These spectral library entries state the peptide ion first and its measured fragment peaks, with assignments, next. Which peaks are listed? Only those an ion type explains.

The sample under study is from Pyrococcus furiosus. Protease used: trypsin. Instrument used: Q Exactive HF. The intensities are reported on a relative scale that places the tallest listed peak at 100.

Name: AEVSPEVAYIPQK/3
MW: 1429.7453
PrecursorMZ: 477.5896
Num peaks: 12
136.075 30 imm. Y
173.092 14 a2
201.087 13 b2
258.144 9 y2-NH3
275.172 7 y2
300.154 9 b3
314.134 5 internal-SPE
326.172 5 internal-PEV
372.224 100 y3
387.186 12 b4
485.308 8 y4
648.373 8 y5
Certainty: 0.99